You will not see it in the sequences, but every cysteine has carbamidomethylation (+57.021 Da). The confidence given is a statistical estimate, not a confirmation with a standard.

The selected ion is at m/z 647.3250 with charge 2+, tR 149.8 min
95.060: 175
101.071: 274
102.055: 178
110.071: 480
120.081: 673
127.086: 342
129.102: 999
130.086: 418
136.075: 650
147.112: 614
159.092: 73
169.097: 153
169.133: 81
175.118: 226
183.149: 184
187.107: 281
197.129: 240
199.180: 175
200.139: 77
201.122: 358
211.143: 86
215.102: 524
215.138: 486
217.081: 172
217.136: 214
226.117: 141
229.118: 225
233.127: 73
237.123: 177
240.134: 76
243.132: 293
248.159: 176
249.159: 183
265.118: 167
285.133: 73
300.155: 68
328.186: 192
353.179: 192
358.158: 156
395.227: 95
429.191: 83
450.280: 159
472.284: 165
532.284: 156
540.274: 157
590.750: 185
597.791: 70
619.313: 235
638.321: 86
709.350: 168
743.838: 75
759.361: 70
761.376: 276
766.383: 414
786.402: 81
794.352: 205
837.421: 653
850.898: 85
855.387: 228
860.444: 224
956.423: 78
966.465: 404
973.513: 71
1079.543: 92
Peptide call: VDLEAFSHFTK (prob. 99%)
Molecular formula: C60H88N14O18 | Precursor error: -3.6 ppm | Share of listed intensity explained: 48% | Backbone bonds with an ion: 10 of 10 | From protein: Thyroid hormone receptor beta (THRB, P10828) | Observed mass: 1292.635 Da
Labelled peaks:
102.055 imm E
110.071 imm H
120.081 imm F
129.102 y1-H2O
130.086 y1-NH3
147.112 y1
187.107 a2
215.102 b2
248.159 y2
328.186 b3
358.158 int DLE
395.227 y3
532.284 y4
540.274 y9^2+
597.791 y10^2+
619.313 y5
638.321 precursor-H2O^2+
766.383 y6
837.421 y7
966.465 y8
1079.543 y9

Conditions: Source species: Homo sapiens. Experimental condition: strain: LoVo. Digestion was done with trypsin. Precursors were fragmented using HCD.